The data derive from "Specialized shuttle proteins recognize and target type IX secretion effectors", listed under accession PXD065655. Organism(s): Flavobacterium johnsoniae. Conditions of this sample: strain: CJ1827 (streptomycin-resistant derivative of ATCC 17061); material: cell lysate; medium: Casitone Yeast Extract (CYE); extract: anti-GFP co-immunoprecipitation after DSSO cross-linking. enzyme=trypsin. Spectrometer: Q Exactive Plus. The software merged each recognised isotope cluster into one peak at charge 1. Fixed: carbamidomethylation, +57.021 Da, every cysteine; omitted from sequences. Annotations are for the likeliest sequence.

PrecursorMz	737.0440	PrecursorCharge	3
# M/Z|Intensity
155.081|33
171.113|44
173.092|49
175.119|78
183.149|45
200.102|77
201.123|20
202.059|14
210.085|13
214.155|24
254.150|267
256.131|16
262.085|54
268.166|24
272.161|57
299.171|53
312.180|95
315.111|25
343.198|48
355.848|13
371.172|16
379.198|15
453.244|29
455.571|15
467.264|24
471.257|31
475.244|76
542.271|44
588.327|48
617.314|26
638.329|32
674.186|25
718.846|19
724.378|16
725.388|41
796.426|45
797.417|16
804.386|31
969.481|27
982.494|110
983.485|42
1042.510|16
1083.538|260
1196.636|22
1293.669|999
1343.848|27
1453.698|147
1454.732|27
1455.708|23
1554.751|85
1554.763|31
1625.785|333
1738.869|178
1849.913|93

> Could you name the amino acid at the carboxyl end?
Arginine, i.e. R.

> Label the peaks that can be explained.
y1 +R 175.119
y2 +H 312.180
y3 +Y 475.244
y4 +L 588.327
y5 +H 725.388
y6 +A 796.426
y8 +GE 982.494
y9 +T 1083.538
y9++ 542.271
y10 +I 1196.636
y11 +P 1293.669
y12 +C 1453.698
y13 +T 1554.751
y14 +A 1625.785
y15 +I 1738.869
y17++ +AQ 969.481
b2 +AT 173.092
b3 +V 272.161
b4 +A 343.198
b5 +Q 471.257
y11-H2O++ 638.329
y12-NH3++ 718.846
y14-H2O++ 804.386
y16-NH3 1849.913
b2-H2O 155.081
b3-H2O 254.150
b5-H2O 453.244
int VA 171.113
int AQ 200.102
int TV 201.123
int TC 262.085
int VAQ 299.171
int CPI 371.172

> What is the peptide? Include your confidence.
1) ATVAQIATCPITGEAHLYHR - secure

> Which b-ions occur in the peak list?
b2, b3, b4 and b5.

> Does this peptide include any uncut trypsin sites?
No site was missed.

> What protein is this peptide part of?
Large ribosomal subunit protein bL32 (rpmF, A5FM90), residues 22 to 41.